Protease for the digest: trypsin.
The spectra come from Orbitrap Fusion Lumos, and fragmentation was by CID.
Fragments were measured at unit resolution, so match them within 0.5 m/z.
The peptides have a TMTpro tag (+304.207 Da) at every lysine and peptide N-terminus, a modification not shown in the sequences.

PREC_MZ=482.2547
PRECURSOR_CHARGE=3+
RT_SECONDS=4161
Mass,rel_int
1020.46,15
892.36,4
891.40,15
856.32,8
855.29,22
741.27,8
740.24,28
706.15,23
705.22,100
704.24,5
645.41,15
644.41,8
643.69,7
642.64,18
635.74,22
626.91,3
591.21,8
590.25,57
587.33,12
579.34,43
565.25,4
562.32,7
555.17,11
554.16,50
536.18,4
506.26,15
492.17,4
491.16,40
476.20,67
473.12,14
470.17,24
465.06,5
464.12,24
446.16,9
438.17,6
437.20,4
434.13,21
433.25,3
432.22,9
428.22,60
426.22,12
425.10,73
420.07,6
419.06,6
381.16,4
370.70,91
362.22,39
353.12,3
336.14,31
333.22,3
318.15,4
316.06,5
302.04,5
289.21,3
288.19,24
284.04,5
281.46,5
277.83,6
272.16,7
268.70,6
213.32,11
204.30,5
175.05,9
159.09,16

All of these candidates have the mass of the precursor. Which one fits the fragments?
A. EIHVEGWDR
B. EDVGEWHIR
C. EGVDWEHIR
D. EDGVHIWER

C
The matched b and y ions number 6 for A, 12 for B, 19 for C and 9 for D.

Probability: 99%
Peak annotations:
159.09 → imm. W
175.05 → y1
213.32 → y3++
288.19 → y2
353.12 → b4++
370.70 → y5++
419.06 → y6-H2O++
425.10 → y3
426.22 → y3 M+1
428.22 → y6++
434.13 → b1
437.20 → b5-H2O++
446.16 → b5++
473.12 → b2-H2O
476.20 → p-H2O+++
491.16 → b2
492.17 → b2 M+1
506.26 → y8++
536.18 → y4-H2O
554.16 → y4
555.17 → y4 M+1
562.32 → a3
579.34 → b7++
590.25 → b3
591.21 → b3 M+1
635.74 → b8++
705.22 → b4
706.15 → b4 M+1
740.24 → y5
741.27 → y5 M+1
855.29 → y6
856.32 → y6 M+1
891.40 → b5
892.36 → b5 M+1
1020.46 → b6